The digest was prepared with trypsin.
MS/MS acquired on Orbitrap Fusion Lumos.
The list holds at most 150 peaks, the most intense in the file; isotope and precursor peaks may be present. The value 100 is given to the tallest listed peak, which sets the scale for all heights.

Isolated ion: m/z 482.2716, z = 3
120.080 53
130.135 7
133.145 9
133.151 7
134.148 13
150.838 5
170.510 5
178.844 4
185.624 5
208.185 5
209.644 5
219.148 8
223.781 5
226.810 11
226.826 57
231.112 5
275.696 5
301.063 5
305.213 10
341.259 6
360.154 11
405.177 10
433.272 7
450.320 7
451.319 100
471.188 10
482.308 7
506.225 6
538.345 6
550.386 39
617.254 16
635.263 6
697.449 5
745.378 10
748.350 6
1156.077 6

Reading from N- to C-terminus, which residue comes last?
K = lysine.

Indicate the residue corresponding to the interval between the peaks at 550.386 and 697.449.
Difference 147.063, in line with phenylalanine (F) (residue mass 147.068).

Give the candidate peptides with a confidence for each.
1. QEFTELFVK[TMTpro], 99%

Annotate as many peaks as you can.
  451.319 y1
  550.386 y2
  275.696 y2++
  697.449 y3
  405.177 b3
  506.225 b4
  635.263 b5
  748.350 b6
  617.254 b5-H2O
  120.080 imm. F
  305.213 cleaved tag
  130.135 tag reporter
  133.145 tag reporter
  133.151 tag reporter
  134.148 tag reporter

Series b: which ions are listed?
b3, b4, b5 and b6.

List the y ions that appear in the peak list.
y1, y2 and y3.